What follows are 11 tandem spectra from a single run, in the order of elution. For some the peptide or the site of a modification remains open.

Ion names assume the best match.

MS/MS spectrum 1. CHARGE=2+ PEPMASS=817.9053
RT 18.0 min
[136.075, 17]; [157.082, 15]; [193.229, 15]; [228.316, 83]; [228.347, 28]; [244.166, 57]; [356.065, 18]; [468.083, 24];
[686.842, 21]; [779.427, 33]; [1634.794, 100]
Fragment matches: 244.166: y2+, 779.427: y7+, 686.842: y13++, 1634.794: precursor+, 136.075: Y immonium
Suggested sequence: VYAGAEHQHAAQQPK 60%

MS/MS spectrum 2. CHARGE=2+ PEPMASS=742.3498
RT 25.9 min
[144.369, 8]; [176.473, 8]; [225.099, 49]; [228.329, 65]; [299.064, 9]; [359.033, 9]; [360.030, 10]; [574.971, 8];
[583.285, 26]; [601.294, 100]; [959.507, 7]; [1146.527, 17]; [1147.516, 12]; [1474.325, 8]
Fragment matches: 1146.527: y10+, 225.099: b2+
Suggested sequence: SHISSNATSWEHK 60%

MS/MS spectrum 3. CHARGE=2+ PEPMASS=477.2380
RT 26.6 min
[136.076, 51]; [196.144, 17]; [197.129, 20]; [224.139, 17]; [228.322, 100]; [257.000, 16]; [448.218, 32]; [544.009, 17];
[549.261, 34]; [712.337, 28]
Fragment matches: 448.218: y4+, 549.261: y5+, 712.337: y6+, 224.139: b2-H2O+, 136.076: Y immonium
Suggested sequence: QLYTGSER 90%
Mods: none; Calculated mass: 952.4614 Da; Matched intensity: 49%; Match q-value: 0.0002

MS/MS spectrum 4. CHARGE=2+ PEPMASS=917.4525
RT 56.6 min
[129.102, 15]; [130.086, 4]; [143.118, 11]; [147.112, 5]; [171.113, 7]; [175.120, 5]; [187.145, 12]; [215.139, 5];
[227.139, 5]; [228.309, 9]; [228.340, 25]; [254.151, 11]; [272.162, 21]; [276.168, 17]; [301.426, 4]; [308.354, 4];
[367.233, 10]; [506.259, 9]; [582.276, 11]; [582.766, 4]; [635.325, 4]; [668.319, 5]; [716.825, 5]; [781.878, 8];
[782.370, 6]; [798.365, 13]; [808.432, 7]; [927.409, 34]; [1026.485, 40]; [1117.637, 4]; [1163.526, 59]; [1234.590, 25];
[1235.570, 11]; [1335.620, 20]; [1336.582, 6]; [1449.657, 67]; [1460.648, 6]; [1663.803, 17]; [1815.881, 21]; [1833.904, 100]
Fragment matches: 175.120: y1+, 276.168: y2+, 506.259: y4+, 798.365: y6+, 927.409: y7+, 1026.485: y8+, 1163.526: y9+, 582.276: y9++, 1234.590: y10+, 1335.620: y11+, 668.319: y11++, 1449.657: y12+, 781.878: y13++, 1663.803: y14+, 171.113: b2+, 272.162: b3+, 808.432: b8+, 716.825: y12-NH3++, 254.151: b3-H2O+, 367.233: b4-H2O+, 143.118: a2+, 1833.904: precursor+, 187.145: int(IT-CO), 215.139: int(IT)
Suggested sequence: GITINTAHVEYETETR 99%
Mods: none; Calculated mass: 1832.8905 Da; Matched intensity: 80%; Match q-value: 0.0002

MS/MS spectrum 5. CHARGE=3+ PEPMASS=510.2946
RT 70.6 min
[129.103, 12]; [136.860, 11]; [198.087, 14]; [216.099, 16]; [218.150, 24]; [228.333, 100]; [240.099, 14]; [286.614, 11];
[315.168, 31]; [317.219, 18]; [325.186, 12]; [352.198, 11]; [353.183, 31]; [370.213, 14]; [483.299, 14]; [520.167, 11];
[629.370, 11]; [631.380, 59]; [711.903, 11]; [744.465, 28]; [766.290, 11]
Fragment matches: 218.150: y2+, 317.219: y3+, 631.380: y6+, 744.465: y7+, 370.213: b3+, 483.299: b4+, 129.103: y1-H2O+, 240.099: b2-NH3+, 352.198: b3-H2O+, 353.183: b3-NH3+, 198.087: int(QS-H2O), 216.099: int(QS), 315.168: int(SQV)
Suggested sequence: QQILQSSLSQVVAK 90%
Mods: none; Calculated mass: 1527.8621 Da; Matched intensity: 61%; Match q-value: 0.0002

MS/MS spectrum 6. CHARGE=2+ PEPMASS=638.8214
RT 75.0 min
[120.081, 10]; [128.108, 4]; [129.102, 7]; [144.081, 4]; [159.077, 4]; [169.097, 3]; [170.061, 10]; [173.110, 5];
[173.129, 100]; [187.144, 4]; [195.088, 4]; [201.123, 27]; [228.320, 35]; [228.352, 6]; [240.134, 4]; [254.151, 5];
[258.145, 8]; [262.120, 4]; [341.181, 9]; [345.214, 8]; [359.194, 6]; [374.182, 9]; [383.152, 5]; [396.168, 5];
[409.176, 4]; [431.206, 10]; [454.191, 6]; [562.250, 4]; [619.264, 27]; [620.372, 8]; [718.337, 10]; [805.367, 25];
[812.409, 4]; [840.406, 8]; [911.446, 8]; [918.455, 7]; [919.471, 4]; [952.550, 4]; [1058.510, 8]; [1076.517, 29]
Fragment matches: 374.182: y3+, 431.206: y4+, 562.250: y5+, 619.264: y6+, 718.337: y7+, 805.367: y8+, 918.455: y9+, 1076.517: y11+, 201.123: b2+, 258.145: b3+, 359.194: b4+, 1058.510: y11-H2O+, 240.134: b3-H2O+, 341.181: b4-H2O+, 173.129: a2+, 159.077: int(GT), 195.088: int(GH), 383.152: int(GMGH), 120.081: F immonium
Suggested sequence: TVGTLSVGMGHAF 99%
Mods: none; Calculated mass: 1275.6282 Da; Matched intensity: 68%; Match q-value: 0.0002

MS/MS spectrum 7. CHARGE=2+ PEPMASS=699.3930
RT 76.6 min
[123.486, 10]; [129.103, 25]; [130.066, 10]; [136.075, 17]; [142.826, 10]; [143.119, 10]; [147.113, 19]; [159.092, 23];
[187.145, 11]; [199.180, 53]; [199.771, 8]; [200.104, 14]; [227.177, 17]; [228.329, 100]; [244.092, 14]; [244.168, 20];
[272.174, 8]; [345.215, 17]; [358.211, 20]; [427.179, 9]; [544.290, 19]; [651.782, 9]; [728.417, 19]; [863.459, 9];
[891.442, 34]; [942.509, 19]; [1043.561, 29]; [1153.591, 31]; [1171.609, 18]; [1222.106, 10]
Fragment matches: 147.113: y1+, 244.168: y2+, 358.211: y3+, 544.290: y4+, 728.417: y6+, 942.509: y8+, 1043.561: y9+, 1171.609: y10+, 227.177: b2+, 129.103: y1-H2O+, 1153.591: y10-H2O+, 199.180: a2+, 159.092: W immonium
Suggested sequence: IIQTDVAIWNPK 99%
Mods: none; Calculated mass: 1396.7715 Da; Matched intensity: 51%; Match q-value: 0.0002

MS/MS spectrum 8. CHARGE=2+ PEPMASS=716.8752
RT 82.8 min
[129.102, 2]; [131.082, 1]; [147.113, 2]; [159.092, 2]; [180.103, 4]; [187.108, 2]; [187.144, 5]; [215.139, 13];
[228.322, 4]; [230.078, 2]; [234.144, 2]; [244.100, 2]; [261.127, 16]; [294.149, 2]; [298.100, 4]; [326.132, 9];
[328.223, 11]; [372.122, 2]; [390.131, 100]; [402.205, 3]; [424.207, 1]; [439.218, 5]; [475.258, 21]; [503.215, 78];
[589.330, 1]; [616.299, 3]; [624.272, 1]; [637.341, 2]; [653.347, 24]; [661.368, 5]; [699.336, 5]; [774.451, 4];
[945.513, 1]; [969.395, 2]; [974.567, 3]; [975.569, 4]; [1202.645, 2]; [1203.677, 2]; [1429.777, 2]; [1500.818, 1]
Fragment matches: 147.113: y1+, 234.144: y2+, 661.368: y5+, 774.451: y6+, 974.567: y8+, 1203.677: y10+, 230.078: b2+, 129.102: y1-H2O+, 159.092: W immonium
Suggested sequence: DNTQSLIWQISK 90%
Mods: none; Calculated mass: 1431.7358 Da; Matched intensity: 7%; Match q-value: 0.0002

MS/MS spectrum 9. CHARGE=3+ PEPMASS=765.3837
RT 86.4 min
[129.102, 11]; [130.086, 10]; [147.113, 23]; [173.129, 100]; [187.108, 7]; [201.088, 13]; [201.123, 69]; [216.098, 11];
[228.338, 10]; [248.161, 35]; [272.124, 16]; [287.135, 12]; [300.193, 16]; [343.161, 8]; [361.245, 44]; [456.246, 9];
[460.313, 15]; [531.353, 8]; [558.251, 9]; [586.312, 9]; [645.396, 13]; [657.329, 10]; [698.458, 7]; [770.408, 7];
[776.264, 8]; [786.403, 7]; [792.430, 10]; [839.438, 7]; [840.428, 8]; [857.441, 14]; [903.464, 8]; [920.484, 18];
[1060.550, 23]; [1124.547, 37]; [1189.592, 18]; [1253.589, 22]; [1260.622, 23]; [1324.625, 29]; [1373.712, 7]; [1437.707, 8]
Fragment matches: 147.113: y1+, 248.161: y2+, 361.245: y3+, 460.313: y4+, 531.353: y5+, 645.396: y6+, 792.430: y7+, 920.484: y8+, 1124.547: y10+, 1253.589: y11+, 1324.625: y12+, 1437.707: y13+, 201.123: b2+, 300.193: b3+, 786.403: b8+, 857.441: b9+, 129.102: y1-H2O+, 130.086: y1-NH3+, 903.464: y8-NH3+, 1060.550: y10-CH4SO+, 1189.592: y11-CH4SO+, 1260.622: y12-CH4SO+, 1373.712: y13-CH4SO+, 173.129: a2+, 187.108: int(VS), 201.088: int(AE), 216.098: int(SQ), 272.124: int(AAE), 287.135: int(SQA), 343.161: int(AAEA)
Suggested sequence: SIVSQAAEALAEGM(ox)QM(ox)NAVLTK 99%
Mods: oxidation on M14 and oxidation on M16; Calculated mass: 2293.1294 Da; Matched intensity: 89%; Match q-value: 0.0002

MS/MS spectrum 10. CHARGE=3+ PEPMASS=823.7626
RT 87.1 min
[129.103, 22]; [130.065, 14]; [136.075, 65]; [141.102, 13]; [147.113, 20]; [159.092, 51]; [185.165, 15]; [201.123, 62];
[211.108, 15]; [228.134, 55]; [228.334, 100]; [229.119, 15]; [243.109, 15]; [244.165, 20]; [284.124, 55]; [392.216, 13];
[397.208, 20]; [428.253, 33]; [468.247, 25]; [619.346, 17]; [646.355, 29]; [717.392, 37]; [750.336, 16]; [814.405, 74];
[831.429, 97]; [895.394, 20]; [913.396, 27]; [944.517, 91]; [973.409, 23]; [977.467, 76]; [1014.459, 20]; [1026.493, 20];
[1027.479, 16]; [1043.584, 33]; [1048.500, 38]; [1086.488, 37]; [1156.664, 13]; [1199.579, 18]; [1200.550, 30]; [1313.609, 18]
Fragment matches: 147.113: y1+, 646.355: y7+, 717.392: y8+, 831.429: y9+, 944.517: y10+, 1043.584: y11+, 1156.664: y12+, 228.134: b2+, 1014.459: b10+, 1200.550: b11+, 1313.609: b12+, 129.103: y1-H2O+, 814.405: y9-NH3+, 211.108: b2-NH3+, 243.109: int(NQ), 159.092: W immonium
Suggested sequence: VQPSENQSSGWILVLNATNGGAVK 90%
Mods: none; Calculated mass: 2468.2660 Da; Matched intensity: 45%; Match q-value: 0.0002
Likely interfering peptide: EGGEYTLYIPADLAYGNQSPSPK/3 at m/z 824.06, with 244.165: y2+, 428.253: y4+, 750.336: b7+, 913.396: b8+, 977.467: y9+

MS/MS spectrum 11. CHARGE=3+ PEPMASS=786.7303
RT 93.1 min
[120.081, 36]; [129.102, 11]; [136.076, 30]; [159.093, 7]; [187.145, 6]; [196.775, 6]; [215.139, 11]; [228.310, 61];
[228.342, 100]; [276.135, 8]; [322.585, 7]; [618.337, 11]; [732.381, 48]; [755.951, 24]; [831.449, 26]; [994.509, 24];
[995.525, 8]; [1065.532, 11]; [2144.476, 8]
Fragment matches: 618.337: y5+, 732.381: y6+, 831.449: y7+, 994.509: y8+, 215.139: b2+, 187.145: a2+, 276.135: int(FQ), 120.081: F immonium, 136.076: Y immonium, 159.093: W immonium
Suggested sequence: LTETLFQEPSFAYVNWSAVR 90%
Mods: none; Calculated mass: 2357.1692 Da; Matched intensity: 47%; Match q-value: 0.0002

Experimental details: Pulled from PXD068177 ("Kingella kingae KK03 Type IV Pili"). Source species: Kingella kingae PYKK081. Pili sheared from plate-grown bacteria, ultracentrifuged and ammonium sulfate precipitated; PreOmics iST in-solution LysC/trypsin digestion; nano UPLC on Orbitrap Exploris 480, data-dependent acquisition; MaxQuant search. Sample details: strain: KK03; genotype: wild type; material: purified type IV pili; medium: chocolate agar. enzyme=trypsin. The measurements were made on Orbitrap Exploris 480.